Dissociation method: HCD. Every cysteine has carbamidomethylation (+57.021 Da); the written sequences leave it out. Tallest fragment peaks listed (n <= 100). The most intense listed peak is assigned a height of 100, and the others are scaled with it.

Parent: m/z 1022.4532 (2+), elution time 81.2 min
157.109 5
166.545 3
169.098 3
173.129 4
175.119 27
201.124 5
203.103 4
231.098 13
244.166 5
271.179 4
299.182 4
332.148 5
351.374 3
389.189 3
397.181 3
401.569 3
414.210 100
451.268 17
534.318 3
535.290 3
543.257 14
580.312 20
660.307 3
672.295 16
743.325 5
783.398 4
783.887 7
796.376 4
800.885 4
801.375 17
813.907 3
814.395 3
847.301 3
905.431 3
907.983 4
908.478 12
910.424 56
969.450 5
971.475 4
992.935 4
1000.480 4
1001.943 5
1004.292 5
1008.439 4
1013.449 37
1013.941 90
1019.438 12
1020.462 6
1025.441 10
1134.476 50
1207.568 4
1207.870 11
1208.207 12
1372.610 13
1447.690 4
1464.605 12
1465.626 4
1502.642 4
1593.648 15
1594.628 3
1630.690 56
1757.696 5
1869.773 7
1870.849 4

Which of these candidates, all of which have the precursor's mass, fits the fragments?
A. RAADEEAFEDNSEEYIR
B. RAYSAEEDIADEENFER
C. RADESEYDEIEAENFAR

Option A, RAADEEAFEDNSEEYIR. In terms of matched b and y ions, the counts are 18 for A, 3 for B and 3 for C.

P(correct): 99%
Peak identities: 175.119: y1, 451.268: y3, 580.312: y4, 796.376: y6, 910.424: y7, 1025.441: y8, 1372.610: y11, 1630.690: y13, 299.182: b3, 414.210: b4, 543.257: b5, 672.295: b6, 743.325: b7, 1019.438: b9, 1134.476: b10, 1464.605: b13, 1593.648: b14, 1869.773: b16, 157.109: y1-H2O, 271.179: y2-NH3, 1008.439: y8-NH3, 397.181: b4-NH3, 1013.449: p-H2O^2+, 1013.941: p-NH3^2+